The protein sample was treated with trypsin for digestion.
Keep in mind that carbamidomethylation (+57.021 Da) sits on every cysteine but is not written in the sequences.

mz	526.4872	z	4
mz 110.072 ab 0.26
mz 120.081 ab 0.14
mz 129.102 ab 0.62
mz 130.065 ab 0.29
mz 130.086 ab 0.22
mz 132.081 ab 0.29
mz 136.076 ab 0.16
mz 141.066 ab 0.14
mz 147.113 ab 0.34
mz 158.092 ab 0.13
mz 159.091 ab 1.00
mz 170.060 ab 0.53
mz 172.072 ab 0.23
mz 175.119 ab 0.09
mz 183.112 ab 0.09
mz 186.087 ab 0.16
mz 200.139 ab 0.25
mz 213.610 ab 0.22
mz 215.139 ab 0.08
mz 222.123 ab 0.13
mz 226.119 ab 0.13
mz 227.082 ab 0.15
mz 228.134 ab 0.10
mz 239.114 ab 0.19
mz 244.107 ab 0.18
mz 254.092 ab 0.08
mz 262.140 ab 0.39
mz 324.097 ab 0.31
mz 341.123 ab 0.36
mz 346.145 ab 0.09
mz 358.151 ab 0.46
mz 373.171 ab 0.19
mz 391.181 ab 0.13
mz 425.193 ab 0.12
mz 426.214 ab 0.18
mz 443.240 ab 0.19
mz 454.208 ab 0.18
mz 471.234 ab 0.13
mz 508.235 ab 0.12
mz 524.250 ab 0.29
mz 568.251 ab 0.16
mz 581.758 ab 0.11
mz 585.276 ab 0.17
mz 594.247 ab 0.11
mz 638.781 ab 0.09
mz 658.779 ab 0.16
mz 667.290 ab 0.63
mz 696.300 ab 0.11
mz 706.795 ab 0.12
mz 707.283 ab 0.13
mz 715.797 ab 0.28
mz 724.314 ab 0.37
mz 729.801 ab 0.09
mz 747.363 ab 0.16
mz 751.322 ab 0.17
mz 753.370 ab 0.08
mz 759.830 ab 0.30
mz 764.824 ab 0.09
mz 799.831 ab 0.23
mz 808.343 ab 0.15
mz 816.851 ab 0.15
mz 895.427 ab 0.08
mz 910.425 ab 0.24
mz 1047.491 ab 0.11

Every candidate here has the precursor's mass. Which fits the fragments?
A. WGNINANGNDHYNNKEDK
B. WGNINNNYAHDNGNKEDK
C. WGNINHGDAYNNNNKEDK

A - WGNINANGNDHYNNKEDK.

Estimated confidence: very high, 99%
Labelled peaks: 147.113 [y1] | 262.140 [y2] | 391.181 [y3] | 747.363 [y6] | 910.425 [y7] | 1047.491 [y8] | 524.250 [y8++] | 581.758 [y9++] | 638.781 [y10++] | 667.290 [y11++] | 724.314 [y12++] | 759.830 [y13++] | 816.851 [y14++] | 244.107 [b2] | 358.151 [b3] | 471.234 [b4] | 585.276 [b5] | 129.102 [y1-H2O] | 130.086 [y1-NH3] | 373.171 [y3-H2O] | 658.779 [y11-NH3++] | 715.797 [y12-NH3++] | 751.322 [y13-NH3++] | 808.343 [y14-NH3++] | 341.123 [b3-NH3] | 454.208 [b4-NH3] | 568.251 [b5-NH3] | 443.240 [a4] | 158.092 [internal-NA-CO] | 172.072 [internal-GN] | 186.087 [internal-NA] | 200.139 [internal-NI-CO] | 228.134 [internal-NI] | 110.072 [immonium H] | 136.076 [immonium Y] | 159.091 [immonium W]